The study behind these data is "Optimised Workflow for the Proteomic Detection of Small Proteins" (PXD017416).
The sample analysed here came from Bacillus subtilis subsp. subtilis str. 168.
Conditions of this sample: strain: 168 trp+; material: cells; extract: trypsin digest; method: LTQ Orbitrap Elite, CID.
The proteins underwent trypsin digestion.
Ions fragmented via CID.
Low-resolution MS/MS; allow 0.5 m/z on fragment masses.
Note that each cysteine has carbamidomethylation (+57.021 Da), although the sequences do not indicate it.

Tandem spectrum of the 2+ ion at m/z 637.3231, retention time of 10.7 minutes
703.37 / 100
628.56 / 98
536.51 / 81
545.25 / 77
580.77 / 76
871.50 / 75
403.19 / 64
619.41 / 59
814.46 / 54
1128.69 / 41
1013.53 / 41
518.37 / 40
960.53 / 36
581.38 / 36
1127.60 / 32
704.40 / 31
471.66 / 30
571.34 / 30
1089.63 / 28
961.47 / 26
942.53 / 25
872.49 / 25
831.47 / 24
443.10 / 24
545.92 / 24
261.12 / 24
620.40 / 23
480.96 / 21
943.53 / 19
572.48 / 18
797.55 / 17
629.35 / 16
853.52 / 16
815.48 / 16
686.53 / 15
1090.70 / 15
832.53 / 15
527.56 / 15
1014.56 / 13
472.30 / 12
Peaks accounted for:
- 261.12: y(2)
- 403.19: y(4)
- 518.37: y(5)
- 703.37: y(7)
- 831.47: y(8)
- 960.53: y(9)
- 480.96: y(9)²⁺
- 1089.63: y(10)
- 545.25: y(10)²⁺
- 580.77: y(11)²⁺
- 571.34: b(5)
- 871.50: b(8)
- 942.53: b(9)
- 1013.53: b(10)
- 1127.60: b(11)
- 853.52: b(8)-H2O
- 628.56: p-H2O²⁺
- 704.40: y(7) M+1
- 832.53: y(8) M+1
- 872.49: b(8) M+1
- 961.47: y(9) M+1
- 1014.56: b(10) M+1
- 1090.70: y(10) M+1
Top hit: IAEEQGKDAANK [99%]
Molecular formula: C52H88N16O21
Theoretical neutral mass: 1272.6310 Da
Residues the ladder does not order: G6-K7